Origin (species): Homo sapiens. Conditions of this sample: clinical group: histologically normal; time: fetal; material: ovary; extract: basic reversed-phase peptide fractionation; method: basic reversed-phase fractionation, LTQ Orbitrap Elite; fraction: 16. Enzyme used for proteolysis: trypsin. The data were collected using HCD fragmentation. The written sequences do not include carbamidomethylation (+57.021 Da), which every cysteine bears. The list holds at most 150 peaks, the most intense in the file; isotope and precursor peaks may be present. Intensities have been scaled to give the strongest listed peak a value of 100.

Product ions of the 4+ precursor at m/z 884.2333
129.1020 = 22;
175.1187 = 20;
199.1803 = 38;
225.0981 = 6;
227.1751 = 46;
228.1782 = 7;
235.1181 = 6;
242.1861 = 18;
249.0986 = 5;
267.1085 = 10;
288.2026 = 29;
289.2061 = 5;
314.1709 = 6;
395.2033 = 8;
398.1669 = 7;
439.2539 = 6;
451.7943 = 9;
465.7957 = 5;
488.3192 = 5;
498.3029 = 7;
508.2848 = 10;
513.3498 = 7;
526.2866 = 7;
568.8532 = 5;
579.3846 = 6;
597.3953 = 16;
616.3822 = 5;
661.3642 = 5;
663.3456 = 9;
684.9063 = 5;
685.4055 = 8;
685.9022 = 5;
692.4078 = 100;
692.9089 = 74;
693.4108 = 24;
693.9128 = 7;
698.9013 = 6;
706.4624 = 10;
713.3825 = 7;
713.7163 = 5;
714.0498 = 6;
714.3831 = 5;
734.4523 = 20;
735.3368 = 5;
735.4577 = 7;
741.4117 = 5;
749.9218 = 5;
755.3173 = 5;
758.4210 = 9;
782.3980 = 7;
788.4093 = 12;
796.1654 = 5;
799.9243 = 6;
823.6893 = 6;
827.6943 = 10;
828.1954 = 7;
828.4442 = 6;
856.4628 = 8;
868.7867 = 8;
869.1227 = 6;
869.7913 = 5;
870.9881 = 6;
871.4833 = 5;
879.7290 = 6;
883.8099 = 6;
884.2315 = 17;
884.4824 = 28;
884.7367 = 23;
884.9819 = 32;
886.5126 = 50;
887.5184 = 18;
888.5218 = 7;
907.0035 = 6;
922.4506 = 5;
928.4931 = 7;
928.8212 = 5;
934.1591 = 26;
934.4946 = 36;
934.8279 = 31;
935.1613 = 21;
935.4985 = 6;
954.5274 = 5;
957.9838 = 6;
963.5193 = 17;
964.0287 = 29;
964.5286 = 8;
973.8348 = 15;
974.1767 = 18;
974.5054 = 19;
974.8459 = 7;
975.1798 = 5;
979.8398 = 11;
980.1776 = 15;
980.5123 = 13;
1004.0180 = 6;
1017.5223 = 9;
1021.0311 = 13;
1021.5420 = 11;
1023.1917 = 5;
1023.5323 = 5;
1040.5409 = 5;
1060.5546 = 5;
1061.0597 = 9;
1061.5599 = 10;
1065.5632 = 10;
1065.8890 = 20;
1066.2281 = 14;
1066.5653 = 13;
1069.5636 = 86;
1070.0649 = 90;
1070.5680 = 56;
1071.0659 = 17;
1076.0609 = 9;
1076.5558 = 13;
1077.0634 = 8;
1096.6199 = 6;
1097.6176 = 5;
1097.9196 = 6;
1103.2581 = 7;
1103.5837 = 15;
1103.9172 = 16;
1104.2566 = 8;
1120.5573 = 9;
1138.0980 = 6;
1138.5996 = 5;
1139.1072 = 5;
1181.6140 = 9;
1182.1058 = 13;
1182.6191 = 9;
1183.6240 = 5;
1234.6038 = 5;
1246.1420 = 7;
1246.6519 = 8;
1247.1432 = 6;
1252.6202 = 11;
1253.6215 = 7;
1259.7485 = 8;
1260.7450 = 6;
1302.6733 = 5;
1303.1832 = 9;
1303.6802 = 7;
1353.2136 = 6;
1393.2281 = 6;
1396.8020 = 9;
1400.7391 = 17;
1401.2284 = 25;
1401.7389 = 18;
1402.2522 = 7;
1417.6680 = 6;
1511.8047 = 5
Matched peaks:
m/z 175.1187: y1 +R
m/z 288.2026: y2 +L
m/z 661.3642: y5 +FPE
m/z 758.4210: y6 +P
m/z 886.5126: y7 +K
m/z 692.4078: y11^2
m/z 749.9218: y12^2 +D
m/z 870.9881: y14^2 +LE
m/z 963.5193: y16^2 +NA
m/z 1021.0311: y17^2 +D
m/z 1069.5636: y18^2 +P
m/z 713.3825: y18^3
m/z 1138.0980: y19^2 +H
m/z 1181.6140: y20^2 +S
m/z 1246.1420: y21^2 +E
m/z 1302.6733: y22^2 +I
m/z 868.7867: y22^3
m/z 1400.7391: y24^2 +PV
m/z 934.1591: y24^3
m/z 979.8398: y25^3 +H
m/z 1065.5632: y27^3 +KE
m/z 1103.2581: y28^3 +I
m/z 827.6943: y28^4
m/z 227.1751: b2 +II
m/z 597.3953: b5 +IKE
m/z 734.4523: b6 +H
m/z 465.7957: b8^2 +PV
m/z 1259.7485: b11 +IES
m/z 1396.8020: b12 +H
m/z 698.9013: b12^2
m/z 1076.0609: b19^2
m/z 1096.6199: y9-18
m/z 741.4117: y12-17^2
m/z 954.5274: y16-18^2
m/z 1060.5546: y18-18^2
m/z 1061.0597: y18-17^2
m/z 579.3846: b5-18
m/z 199.1803: a2
m/z 706.4624: a6
m/z 879.7290: precursor-18^4
m/z 884.2315: precursor^4
m/z 225.0981: int(SH)
m/z 235.1181: int(HP)
m/z 242.1861: int(IK)
m/z 249.0986: int(EH-18)
m/z 267.1085: int(EH)
m/z 314.1709: int(ALE)
m/z 395.2033: int(KEH)
m/z 398.1669: int(PDNA)
m/z 439.2539: int(PVIE)
m/z 498.3029: int(DLRL)
m/z 508.2848: int(IKEH)
m/z 526.2866: int(PVIES)
m/z 663.3456: int(PVIESH)
m/z 228.1782: b2 M+1
m/z 289.2061: y2 M+1
m/z 692.9089: y11^2 M+1
m/z 693.4108: y11^2 M+2
m/z 693.9128: y11^2 M+3
m/z 713.7163: y18^3 M+1
m/z 714.0498: y18^3 M+2
m/z 714.3831: y18^3 M+3
m/z 735.4577: b6 M+1
m/z 869.1227: y22^3 M+1
m/z 871.4833: y14^2 M+1
m/z 884.4824: precursor^4 M+1
m/z 884.7367: precursor^4 M+2
m/z 884.9819: precursor^4 M+3
m/z 887.5184: y7 M+1
m/z 888.5218: y7 M+2
m/z 934.4946: y24^3 M+1
m/z 934.8279: y24^3 M+2
m/z 935.1613: y24^3 M+3
m/z 964.0287: y16^2 M+1
m/z 964.5286: y16^2 M+2
m/z 980.1776: y25^3 M+1
m/z 980.5123: y25^3 M+2
m/z 1061.5599: y18-17^2 M+1
m/z 1065.8890: y27^3 M+1
m/z 1066.2281: y27^3 M+2
m/z 1066.5653: y27^3 M+3
m/z 1070.0649: y18^2 M+1
m/z 1070.5680: y18^2 M+2
m/z 1071.0659: y18^2 M+3
m/z 1076.5558: b19^2 M+1
m/z 1077.0634: b19^2 M+2
m/z 1097.6176: y9-18 M+1
m/z 1103.5837: y28^3 M+1
m/z 1103.9172: y28^3 M+2
m/z 1104.2566: y28^3 M+3
m/z 1138.5996: y19^2 M+1
m/z 1139.1072: y19^2 M+2
m/z 1182.1058: y20^2 M+1
m/z 1246.6519: y21^2 M+1
m/z 1247.1432: y21^2 M+2
m/z 1260.7450: b11 M+1
m/z 1303.1832: y22^2 M+1
m/z 1303.6802: y22^2 M+2
Match: IIIKEHPVIESHPDNALEDLRLDKPFPELR
Confidence: confident
Chemical formula: C160H257N43O47 | Theoretical neutral mass: 3532.9042 Da | Mass error: -0.0 ppm | Matched intensity: 79% | Protein match: NEDD8-activating enzyme E1 regulatory subunit (NAE1, Q13564) | Location: 164-193 | Organism: Homo sapiens | Precursor neutral mass: 3532.904 Da | Order not fixed by the main ion series: K4-E5, P7-V8, N15-A16, L17-E18, L20-D23, F26-E28